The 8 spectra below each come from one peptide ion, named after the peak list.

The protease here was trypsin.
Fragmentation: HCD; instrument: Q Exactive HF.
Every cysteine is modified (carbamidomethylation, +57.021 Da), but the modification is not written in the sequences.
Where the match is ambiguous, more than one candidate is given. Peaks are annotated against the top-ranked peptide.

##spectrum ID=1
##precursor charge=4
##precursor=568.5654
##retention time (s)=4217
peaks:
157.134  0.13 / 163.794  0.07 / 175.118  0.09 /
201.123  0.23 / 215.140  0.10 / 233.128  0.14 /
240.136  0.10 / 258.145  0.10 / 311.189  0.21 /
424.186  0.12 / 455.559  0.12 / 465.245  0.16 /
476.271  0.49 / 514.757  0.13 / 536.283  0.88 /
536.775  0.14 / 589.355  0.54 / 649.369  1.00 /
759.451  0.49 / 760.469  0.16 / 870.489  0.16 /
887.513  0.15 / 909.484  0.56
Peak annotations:
- y4, 476.271
- y5, 589.355
- y7, 759.451
- y8, 887.513
- b4, 465.245
- b4++, 233.128
- b5, 536.283
- b6, 649.369
- b8, 909.484
- b9++, 536.775
- y2-H2O, 258.145
- y8-NH3, 870.489
- a2, 201.123
- int. LT, 215.140
- int. PYY, 424.186
Interpretation: DLVHAIPYYAIQQGLLTVEK
Confidence: 0.90
Neutral mass: 2270.232 Da

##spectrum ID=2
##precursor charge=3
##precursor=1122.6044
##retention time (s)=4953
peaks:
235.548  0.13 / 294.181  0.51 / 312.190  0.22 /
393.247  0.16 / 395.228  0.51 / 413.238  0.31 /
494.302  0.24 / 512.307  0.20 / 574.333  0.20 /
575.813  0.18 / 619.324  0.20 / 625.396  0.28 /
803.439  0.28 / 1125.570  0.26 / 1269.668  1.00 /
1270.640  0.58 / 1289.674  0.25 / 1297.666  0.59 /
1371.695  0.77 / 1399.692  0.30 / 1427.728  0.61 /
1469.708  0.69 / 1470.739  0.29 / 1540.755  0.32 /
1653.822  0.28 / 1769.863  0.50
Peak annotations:
- y5, 574.333
- y7, 803.439
- y10, 1125.570
- y14, 1469.708
- y15, 1540.755
- y16, 1653.822
- y25++, 1297.666
- y27++, 1427.728
- b3, 312.190
- b4, 413.238
- b5, 512.307
- b6, 625.396
- b3-H2O, 294.181
- b4-H2O, 395.228
- b5-H2O, 494.302
Interpretation: TPLTVLFGQAEILTLDLAAEGSNHATQASQIR
Confidence: 0.90
Neutral mass: 3364.791 Da

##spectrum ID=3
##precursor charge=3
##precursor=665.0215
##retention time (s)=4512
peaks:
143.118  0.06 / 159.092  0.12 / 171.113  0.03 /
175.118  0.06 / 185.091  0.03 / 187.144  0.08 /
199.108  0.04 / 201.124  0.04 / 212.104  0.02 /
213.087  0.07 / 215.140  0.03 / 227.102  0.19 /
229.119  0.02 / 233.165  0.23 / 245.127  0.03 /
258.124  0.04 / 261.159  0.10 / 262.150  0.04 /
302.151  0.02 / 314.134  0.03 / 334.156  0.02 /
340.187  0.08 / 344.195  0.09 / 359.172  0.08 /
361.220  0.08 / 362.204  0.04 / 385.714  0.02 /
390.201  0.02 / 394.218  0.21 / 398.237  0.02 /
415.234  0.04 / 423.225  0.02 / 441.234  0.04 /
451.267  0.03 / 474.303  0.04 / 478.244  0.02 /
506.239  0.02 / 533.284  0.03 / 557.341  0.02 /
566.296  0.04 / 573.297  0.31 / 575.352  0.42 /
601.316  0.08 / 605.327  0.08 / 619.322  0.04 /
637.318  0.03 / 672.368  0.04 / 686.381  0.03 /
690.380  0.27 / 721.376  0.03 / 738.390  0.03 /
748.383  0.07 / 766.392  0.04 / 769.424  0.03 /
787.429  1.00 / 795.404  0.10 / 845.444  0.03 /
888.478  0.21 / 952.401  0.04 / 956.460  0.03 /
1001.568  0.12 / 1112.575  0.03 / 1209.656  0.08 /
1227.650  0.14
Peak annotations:
- y1, 175.118
- y2, 262.150
- y3, 361.220
- y4, 474.303
- y5, 575.352
- y6, 690.380
- y7, 787.429
- y7++, 394.218
- y8, 888.478
- y9, 1001.568
- y11, 1227.650
- b2, 261.159
- b3, 362.204
- b5, 619.322
- b6, 766.392
- y2-NH3, 245.127
- y5-H2O, 557.341
- y6-H2O, 672.368
- y7-H2O, 769.424
- y11-H2O, 1209.656
- y11-H2O++, 605.327
- b3-H2O, 344.195
- b4-H2O, 415.234
- b5-H2O, 601.316
- b6-H2O, 748.383
- b7-H2O, 845.444
- a2, 233.165
- int. TP-CO, 171.113
- int. PD-CO, 185.091
- int. LT-CO, 187.144
- int. TP, 199.108
- int. PD, 213.087
- int. LT, 215.140
- int. PE, 227.102
- int. AW, 258.124
- int. TPD, 314.134
- int. WF, 334.156
- int. PEL, 340.187
- int. TAW, 359.172
- int. PELT, 441.234
- int. FTAW, 506.239
- imm(W), 159.092
Interpretation: LFTAWFPELTPDTLVSR
Confidence: 0.99
Neutral mass: 1992.043 Da

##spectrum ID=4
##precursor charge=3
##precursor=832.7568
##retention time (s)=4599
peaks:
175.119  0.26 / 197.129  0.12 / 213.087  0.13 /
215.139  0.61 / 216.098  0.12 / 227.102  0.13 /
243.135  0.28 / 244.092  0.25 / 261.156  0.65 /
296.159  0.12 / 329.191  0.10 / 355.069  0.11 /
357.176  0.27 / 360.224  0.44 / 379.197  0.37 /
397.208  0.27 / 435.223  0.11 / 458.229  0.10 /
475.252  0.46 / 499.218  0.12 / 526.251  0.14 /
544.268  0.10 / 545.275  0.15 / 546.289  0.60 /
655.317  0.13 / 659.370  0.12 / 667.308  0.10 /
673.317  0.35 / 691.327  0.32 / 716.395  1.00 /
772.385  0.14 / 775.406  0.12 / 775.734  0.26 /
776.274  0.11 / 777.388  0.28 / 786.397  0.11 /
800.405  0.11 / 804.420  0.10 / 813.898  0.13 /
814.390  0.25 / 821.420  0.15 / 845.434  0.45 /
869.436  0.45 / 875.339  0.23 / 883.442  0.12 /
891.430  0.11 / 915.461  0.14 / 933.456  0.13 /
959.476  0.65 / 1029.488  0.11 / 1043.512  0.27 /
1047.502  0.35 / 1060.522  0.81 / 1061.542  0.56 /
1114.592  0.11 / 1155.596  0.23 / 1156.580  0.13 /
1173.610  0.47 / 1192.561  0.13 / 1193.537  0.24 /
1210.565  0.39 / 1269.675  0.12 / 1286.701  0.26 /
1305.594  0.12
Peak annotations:
- y2, 261.156
- y3, 360.224
- y4, 475.252
- y5, 546.289
- y6, 659.370
- y7, 716.395
- y8, 845.434
- y9, 959.476
- y10, 1060.522
- y11, 1173.610
- y12, 1286.701
- b2, 243.135
- b5, 544.268
- b6, 691.327
- b7, 804.420
- b8, 933.456
- b9, 1047.502
- b10, 1210.565
- y4-NH3, 458.229
- y10-NH3, 1043.512
- y11-H2O, 1155.596
- y11-NH3, 1156.580
- y12-NH3, 1269.675
- b3-H2O, 296.159
- b4-H2O, 397.208
- b5-H2O, 526.251
- b6-H2O, 673.317
- b7-H2O, 786.397
- b9-H2O, 1029.488
- b10-H2O, 1192.561
- b10-NH3, 1193.537
- a2, 215.139
- int. TN, 216.098
- int. EN, 244.092
- int. LEN, 357.176
Interpretation: ELATEFLENYLLTNEGLADVNK
Confidence: 0.99
Neutral mass: 2495.249 Da

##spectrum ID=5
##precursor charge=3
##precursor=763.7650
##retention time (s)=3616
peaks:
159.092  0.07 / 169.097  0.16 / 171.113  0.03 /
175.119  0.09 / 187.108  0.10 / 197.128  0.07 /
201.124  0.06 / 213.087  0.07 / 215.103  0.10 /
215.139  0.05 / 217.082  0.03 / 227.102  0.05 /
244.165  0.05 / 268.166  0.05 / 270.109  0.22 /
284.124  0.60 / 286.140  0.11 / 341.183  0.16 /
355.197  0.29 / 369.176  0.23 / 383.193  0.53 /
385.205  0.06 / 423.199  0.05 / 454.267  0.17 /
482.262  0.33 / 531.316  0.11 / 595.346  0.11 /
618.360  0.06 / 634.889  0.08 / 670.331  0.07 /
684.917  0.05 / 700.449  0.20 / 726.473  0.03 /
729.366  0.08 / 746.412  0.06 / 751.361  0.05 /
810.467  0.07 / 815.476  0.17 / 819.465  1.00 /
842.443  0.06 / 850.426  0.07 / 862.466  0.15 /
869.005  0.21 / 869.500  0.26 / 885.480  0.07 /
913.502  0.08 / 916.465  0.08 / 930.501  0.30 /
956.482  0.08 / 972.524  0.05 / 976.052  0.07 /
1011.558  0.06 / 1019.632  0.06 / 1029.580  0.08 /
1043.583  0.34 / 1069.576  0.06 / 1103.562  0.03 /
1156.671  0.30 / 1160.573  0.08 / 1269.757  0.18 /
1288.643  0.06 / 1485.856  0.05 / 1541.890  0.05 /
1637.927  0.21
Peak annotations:
- y4++, 244.165
- y6, 700.449
- y7, 815.476
- y8, 930.501
- y9, 1043.583
- y10, 1156.671
- y11, 1269.757
- y12++, 684.917
- y15, 1637.927
- y15++, 819.465
- y16++, 869.005
- y18++, 976.052
- y19++, 1011.558
- b2, 171.113
- b3, 268.166
- y15-H2O++, 810.467
- int. PGD, 270.109
- int. PAD, 284.124
- int. ADV, 286.140
- int. VPGD, 369.176
- int. PADV, 383.193
- int. PADVV, 482.262
- int. PGDVLL, 595.346
- y16++ M+1, 869.500
Interpretation: GLPADVVPGDVLLLDDGRVQLK
Confidence: 0.99
Neutral mass: 2288.273 Da

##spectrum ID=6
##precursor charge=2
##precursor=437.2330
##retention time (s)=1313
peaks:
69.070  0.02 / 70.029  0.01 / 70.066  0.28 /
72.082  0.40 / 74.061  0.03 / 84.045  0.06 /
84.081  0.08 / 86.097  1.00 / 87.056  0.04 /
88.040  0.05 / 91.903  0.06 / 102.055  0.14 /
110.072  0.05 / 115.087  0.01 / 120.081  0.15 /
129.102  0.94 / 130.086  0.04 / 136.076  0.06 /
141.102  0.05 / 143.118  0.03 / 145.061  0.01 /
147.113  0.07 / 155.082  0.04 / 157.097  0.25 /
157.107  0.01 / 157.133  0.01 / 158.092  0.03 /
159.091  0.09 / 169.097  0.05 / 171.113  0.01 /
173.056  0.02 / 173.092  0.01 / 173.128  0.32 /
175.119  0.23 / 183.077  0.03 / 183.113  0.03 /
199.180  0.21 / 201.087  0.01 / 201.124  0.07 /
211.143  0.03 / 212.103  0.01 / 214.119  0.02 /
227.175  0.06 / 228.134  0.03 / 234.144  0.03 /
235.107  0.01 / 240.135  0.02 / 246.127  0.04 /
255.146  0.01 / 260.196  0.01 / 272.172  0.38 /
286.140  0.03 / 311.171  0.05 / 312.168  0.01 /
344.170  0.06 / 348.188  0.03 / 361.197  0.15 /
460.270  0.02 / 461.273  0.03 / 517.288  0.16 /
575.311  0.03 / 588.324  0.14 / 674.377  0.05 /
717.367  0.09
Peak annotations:
- y1, 175.119
- y2, 361.197
- y3, 460.270
- y4, 517.288
- y5, 588.324
- b2, 171.113
- b3, 286.140
- y1-H2O, 157.107
- y1-NH3, 158.092
- y2-NH3, 344.170
- a2, 143.118
- int. AGV, 228.134
- imm(V), 72.082
- imm(L/I), 86.097
- imm(D), 88.040
- imm(W), 159.091
Interpretation: LGDAGVWR
Confidence: 0.99
Neutral mass: 872.451 Da

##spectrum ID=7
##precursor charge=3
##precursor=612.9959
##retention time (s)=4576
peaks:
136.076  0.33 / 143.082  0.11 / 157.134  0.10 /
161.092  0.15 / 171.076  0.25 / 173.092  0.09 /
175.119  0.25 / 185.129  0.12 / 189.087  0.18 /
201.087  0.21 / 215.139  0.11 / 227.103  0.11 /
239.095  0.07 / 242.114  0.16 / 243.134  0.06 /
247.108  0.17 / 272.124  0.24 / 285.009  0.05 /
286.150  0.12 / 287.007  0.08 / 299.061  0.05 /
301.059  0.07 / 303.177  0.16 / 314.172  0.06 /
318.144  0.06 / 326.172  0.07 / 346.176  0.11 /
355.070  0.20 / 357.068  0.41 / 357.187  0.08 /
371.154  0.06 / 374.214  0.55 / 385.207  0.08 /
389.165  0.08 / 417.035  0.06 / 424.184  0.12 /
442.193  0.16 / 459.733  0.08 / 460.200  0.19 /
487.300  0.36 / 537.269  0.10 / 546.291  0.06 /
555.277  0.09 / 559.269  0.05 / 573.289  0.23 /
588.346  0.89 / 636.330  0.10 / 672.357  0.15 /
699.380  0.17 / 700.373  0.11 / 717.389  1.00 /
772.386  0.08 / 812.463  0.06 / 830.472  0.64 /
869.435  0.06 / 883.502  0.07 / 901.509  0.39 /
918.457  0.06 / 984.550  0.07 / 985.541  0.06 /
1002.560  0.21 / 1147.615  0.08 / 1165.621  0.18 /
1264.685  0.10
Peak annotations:
- y1, 175.119
- y2, 303.177
- y3, 374.214
- y4, 487.300
- y5, 588.346
- y6, 717.389
- y7, 830.472
- y8, 901.509
- y9, 1002.560
- y10, 1165.621
- y11, 1264.685
- b2, 189.087
- b4, 389.165
- b5, 460.200
- b6, 573.289
- b7, 672.357
- y2-NH3, 286.150
- y3-NH3, 357.187
- y6-H2O, 699.380
- y7-H2O, 812.463
- y8-H2O, 883.502
- y9-H2O, 984.550
- y10-H2O, 1147.615
- b2-H2O, 171.076
- b3-H2O, 242.114
- b4-H2O, 371.154
- b5-H2O, 442.193
- b6-H2O, 555.277
- b9-H2O, 918.457
- a2, 161.092
- int. AI-CO, 157.134
- int. TA, 173.092
- int. AI, 185.129
- int. AE, 201.087
- int. TL, 215.139
- int. LE, 243.134
- int. AEA, 272.124
- int. EAI, 314.172
- int. AEAI, 385.207
- imm(Y), 136.076
Interpretation: STAEAIVYTALETLAQR
Confidence: 0.99
Neutral mass: 1835.966 Da

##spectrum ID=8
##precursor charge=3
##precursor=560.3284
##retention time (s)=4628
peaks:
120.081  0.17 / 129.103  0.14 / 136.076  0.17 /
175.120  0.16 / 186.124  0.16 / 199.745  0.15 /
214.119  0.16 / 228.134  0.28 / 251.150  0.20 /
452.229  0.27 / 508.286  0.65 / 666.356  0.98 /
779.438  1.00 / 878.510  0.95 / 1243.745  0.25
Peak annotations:
- y1, 175.120
- y3, 452.229
- y5, 666.356
- y6, 779.438
- y7, 878.510
- y8++, 508.286
- int. NV-CO, 186.124
- int. NV, 214.119
- int. LN, 228.134
- int. LH, 251.150
- imm(Y), 136.076
Interpretation: [Gln->pyro-Glu]-QLLNVLHVITLYNR
Confidence: 0.90
Neutral mass: 1677.963 Da